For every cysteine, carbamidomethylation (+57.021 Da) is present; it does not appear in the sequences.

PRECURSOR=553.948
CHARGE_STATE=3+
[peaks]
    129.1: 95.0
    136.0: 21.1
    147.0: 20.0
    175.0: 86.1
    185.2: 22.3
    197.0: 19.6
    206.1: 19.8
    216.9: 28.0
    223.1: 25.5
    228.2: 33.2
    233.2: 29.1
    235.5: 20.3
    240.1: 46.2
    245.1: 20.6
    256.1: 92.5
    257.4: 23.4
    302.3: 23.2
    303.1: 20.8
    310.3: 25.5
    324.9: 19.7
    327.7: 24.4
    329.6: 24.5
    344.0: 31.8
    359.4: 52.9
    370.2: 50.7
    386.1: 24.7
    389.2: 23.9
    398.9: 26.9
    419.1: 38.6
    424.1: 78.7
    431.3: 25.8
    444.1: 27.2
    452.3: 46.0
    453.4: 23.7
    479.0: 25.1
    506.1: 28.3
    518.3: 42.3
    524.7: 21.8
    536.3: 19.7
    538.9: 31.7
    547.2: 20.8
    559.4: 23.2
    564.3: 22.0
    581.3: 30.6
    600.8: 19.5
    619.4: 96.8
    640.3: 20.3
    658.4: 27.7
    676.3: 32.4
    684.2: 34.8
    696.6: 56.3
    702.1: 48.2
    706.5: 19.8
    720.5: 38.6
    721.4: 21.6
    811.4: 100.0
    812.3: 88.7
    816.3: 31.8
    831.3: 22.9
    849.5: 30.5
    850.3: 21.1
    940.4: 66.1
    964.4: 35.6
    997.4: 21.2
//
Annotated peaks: a1 = 129.1, y1 = 175.0, a2 = 228.2, b2 = 256.1, y5++ = 310.3, y3 = 431.3, b4 = 452.3, y4 = 518.3, b5-NH3 = 564.3, b5 = 581.3, y5 = 619.4, y6 = 720.5, y6 iso1 = 721.4, b7 = 811.4, y7 = 849.5, y7 iso1 = 850.3, b8 = 940.4, y8 = 964.4
Top hit: RVPVEDDETTSQKR
Match confidence: 99%
Not ruled out: -
Modifications: none; Molecular formula: C67H114N22O27; Theoretical neutral mass: 1658.8224 Da; Bond coverage: 10 of 13; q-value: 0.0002; Organism: Rattus norvegicus; Residues whose order the peaks leave open: R1-V2, P3-V4, Q12-K13

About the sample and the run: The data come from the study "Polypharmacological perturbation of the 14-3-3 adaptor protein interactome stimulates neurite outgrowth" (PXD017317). Taxon: Rattus norvegicus. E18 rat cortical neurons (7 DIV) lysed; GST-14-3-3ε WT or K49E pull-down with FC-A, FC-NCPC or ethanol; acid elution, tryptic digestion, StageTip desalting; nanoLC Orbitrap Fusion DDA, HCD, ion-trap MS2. The sample: material: cortical neuron lysate; time: 7 days in vitro; extract: GST-14-3-3 epsilon pull-down. Protease used: trypsin. Acquisition was done on Orbitrap Fusion. Fragment masses are of low resolution, good to about 0.5 m/z.